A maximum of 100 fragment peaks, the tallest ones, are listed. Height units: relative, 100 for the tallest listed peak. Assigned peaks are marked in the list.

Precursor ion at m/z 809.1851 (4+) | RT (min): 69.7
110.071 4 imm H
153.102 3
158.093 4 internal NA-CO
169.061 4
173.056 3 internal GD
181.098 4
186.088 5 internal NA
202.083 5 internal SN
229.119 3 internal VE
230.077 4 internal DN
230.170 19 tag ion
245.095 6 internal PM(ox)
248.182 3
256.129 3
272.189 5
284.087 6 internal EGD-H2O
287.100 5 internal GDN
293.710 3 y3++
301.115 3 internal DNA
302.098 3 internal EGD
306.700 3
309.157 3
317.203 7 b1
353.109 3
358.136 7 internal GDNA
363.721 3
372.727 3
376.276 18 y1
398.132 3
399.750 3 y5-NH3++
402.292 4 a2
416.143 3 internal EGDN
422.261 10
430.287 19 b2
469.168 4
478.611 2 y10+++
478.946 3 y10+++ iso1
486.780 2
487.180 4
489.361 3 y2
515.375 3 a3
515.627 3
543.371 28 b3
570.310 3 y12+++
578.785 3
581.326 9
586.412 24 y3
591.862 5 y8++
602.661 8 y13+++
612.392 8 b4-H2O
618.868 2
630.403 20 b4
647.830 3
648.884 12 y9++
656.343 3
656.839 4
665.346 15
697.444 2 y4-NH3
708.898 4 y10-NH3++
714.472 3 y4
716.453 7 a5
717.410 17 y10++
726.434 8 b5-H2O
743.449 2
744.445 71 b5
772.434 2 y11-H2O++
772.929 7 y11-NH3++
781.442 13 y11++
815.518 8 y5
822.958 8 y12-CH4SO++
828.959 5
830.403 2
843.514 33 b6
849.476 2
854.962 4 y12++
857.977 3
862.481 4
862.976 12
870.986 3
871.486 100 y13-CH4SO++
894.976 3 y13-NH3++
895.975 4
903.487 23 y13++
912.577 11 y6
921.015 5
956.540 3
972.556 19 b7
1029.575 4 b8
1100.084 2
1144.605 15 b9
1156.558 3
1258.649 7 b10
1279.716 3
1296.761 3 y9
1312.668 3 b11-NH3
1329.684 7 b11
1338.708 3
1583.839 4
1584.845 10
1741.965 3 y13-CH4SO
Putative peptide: (tmt)-SLLSNVEGDNAVPM(ox)QHNNRPTQPLK(tmt)
How sure: 99%
Precursor mass error: +2.6 ppm
Bond coverage: 23 of 24
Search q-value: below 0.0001
Protein's organism: Homo sapiens
Precursor neutral mass: 3232.711 Da
Order not shown by the fragments: N18-R19

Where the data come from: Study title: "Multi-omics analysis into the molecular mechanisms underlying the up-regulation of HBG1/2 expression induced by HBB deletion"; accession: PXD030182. Derived from Homo sapiens. The study asks how homozygous knockout of HBB in the human erythroid progenitor cell line HUDEP2 leads to up-regulation of HBG1/2 (fetal globin). Wild-type and HBB-knockout cells (three biological replicates each) were compared by ATAC-seq, RNA-seq, TMT-labelled proteomics and TiO2-enriched phosphoproteomics. Sample details: strain: HUDEP2; material: cells; mixed conditions: wild type and HBB knockout. Protease for the digest: trypsin. MS2 spectra: HCD, acquired on LTQ Orbitrap.